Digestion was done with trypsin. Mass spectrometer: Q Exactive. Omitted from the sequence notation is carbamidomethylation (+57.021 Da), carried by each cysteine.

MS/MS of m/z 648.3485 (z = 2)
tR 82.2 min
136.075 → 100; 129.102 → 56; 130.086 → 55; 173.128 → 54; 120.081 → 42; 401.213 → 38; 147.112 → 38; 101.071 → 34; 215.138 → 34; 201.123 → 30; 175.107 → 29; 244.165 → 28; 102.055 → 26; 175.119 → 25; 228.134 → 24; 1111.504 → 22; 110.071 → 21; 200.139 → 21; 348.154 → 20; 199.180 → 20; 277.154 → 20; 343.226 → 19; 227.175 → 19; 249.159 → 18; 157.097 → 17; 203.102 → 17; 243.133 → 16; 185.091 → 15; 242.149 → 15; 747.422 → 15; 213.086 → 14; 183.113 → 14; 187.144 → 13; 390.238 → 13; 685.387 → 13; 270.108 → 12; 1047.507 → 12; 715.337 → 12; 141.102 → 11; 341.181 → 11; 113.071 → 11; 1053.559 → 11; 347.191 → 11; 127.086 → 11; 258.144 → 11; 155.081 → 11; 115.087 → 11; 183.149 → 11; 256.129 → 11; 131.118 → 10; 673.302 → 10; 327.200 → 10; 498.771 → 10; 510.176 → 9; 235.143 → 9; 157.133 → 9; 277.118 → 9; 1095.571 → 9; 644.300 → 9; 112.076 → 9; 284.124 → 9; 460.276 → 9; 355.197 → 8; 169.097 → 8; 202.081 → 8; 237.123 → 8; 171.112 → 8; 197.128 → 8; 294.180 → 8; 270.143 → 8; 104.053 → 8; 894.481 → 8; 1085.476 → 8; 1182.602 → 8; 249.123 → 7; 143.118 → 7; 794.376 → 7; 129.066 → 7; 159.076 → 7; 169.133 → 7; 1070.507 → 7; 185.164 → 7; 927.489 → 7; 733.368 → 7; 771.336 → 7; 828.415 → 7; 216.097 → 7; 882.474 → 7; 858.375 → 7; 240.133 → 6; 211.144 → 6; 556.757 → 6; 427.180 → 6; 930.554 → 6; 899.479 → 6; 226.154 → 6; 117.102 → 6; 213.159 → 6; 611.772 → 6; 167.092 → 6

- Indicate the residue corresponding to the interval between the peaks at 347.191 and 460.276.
  The match is leucine or isoleucine (L/I): gap 113.085, residue mass 113.084.

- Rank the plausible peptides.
  ISSNFSSIIAEK, 0.99

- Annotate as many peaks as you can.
  102.055 → Imm-E
120.081 → Imm-F
129.102 → y1-H2O+
130.086 → y1-NH3+
147.112 → y1+
173.128 → a2+
183.113 → b2-H2O+
201.123 → b2+
258.144 → y2-H2O+
270.143 → b3-H2O+
347.191 → y3+
460.276 → y4+
747.422 → y7+
1095.571 → y10+
1182.602 → y11+

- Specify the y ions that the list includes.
  y1, y3, y4, y7, y10 and y11.

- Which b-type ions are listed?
  b2.